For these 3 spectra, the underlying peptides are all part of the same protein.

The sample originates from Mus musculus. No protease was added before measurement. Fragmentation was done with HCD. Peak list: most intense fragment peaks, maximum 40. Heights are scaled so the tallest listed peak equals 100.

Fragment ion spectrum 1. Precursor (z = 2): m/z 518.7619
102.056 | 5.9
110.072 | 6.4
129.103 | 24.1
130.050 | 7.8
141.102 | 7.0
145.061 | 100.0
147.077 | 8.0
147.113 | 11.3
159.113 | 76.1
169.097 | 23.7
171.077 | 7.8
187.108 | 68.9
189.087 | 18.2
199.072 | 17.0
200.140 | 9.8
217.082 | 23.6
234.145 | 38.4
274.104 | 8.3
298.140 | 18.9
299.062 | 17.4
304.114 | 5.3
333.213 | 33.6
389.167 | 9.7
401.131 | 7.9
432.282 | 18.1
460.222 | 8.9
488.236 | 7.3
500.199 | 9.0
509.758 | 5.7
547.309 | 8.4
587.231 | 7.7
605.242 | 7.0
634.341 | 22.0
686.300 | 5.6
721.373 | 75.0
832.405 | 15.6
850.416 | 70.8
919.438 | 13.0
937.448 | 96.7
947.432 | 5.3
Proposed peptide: VSESSDVVSK
Match probability: 99%
Peak labels: 147.113 (y1); 234.145 (y2); 333.213 (y3); 432.282 (y4); 547.309 (y5); 634.341 (y6); 721.373 (y7); 850.416 (y8); 937.448 (y9); 187.108 (b2); 605.242 (b6); 129.103 (y1-H2O); 832.405 (y8-H2O); 919.438 (y9-H2O); 460.222 (y9-H2O++); 169.097 (b2-H2O); 298.140 (b3-H2O); 587.231 (b6-H2O); 686.300 (b7-H2O); 159.113 (a2); 509.758 (precursor-H2O++); 189.087 (internal SE-CO); 199.072 (internal SE-H2O); 217.082 (internal SE); 304.114 (internal SES); 389.167 (internal SSDV); 102.056 (Imm-E)

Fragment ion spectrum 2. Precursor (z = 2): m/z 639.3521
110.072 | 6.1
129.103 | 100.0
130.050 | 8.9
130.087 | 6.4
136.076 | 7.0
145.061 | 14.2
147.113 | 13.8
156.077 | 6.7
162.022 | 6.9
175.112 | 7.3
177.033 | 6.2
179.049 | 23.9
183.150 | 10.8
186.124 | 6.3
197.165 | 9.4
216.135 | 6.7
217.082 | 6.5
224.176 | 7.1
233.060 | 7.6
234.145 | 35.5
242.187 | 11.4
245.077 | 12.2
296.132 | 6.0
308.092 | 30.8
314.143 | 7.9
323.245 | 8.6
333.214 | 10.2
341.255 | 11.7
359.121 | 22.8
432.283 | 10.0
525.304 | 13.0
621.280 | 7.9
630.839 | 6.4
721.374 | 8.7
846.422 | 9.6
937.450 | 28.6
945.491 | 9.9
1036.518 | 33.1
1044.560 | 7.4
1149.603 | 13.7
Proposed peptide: KLVSESSDVVSK
Match probability: 99%
Peak labels: 147.113 (y1); 234.145 (y2); 333.214 (y3); 432.283 (y4); 721.374 (y7); 937.450 (y9); 1036.518 (y10); 1149.603 (y11); 242.187 (b2); 341.255 (b3); 846.422 (b8); 945.491 (b9); 1044.560 (b10); 129.103 (y1-H2O); 130.087 (y1-NH3); 216.135 (y2-H2O); 224.176 (b2-H2O); 323.245 (b3-H2O); 630.839 (precursor-NH3++); 217.082 (internal SE)

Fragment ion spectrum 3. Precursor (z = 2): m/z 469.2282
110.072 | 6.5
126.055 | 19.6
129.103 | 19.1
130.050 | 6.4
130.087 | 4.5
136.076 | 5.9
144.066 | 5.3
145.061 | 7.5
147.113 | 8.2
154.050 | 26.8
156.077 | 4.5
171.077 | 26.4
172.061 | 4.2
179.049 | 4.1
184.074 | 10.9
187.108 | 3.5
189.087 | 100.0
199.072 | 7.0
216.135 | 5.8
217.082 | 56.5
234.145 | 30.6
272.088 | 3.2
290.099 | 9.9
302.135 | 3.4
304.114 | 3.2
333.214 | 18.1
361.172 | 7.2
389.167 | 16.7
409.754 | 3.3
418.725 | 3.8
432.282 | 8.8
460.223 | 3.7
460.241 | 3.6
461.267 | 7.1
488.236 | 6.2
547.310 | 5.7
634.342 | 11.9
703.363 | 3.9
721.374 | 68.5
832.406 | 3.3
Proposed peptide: SESSDVVSK
Match probability: 99%
Peak labels: 147.113 (y1); 234.145 (y2); 333.214 (y3); 432.282 (y4); 547.310 (y5); 634.342 (y6); 721.374 (y7); 217.082 (b2); 304.114 (b3); 129.103 (y1-H2O); 130.087 (y1-NH3); 216.135 (y2-H2O); 703.363 (y7-H2O); 832.406 (y8-H2O); 199.072 (b2-H2O); 189.087 (a2); 460.223 (precursor-H2O++); 187.108 (internal VS); 272.088 (internal SSD-H2O); 290.099 (internal SSD); 302.135 (internal SDV); 389.167 (internal SSDV)

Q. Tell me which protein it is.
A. Keratin, type II cytoskeletal 8 (Krt8, P11679).

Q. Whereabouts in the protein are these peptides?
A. KLVSESSDVVSK (479-490), VSESSDVVSK (481-490), SESSDVVSK (482-490).

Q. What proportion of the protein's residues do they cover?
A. The protein has 490 residues and they cover 12 of them (2%).